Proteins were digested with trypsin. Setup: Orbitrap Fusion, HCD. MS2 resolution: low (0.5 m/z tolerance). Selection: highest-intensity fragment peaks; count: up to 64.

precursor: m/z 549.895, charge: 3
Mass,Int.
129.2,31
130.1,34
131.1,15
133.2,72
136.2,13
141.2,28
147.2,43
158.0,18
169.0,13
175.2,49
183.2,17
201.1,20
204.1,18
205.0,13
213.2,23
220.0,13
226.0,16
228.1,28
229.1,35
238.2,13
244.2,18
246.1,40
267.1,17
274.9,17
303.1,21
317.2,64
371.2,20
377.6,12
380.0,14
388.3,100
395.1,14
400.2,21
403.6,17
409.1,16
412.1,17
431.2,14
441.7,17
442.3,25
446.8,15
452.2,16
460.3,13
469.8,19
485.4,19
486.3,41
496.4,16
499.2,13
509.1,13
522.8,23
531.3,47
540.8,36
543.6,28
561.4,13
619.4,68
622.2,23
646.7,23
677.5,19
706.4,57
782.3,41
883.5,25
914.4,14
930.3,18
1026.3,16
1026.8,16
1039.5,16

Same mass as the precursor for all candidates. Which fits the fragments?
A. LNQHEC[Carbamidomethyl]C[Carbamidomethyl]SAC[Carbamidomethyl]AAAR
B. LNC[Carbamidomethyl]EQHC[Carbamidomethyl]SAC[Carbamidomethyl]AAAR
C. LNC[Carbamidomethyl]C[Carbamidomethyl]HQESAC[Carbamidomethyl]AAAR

A
How many b and y ions match? 12 for A, 9 for B and 8 for C.

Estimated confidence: confident
Ion assignments:
y1 175.2
b2 228.1
y2 246.1
y5++ 274.9
y3 317.2
y4-NH3 371.2
y4 388.3
y6 619.4
y11++ 646.7
y7 706.4
b6 782.3
y9 1026.3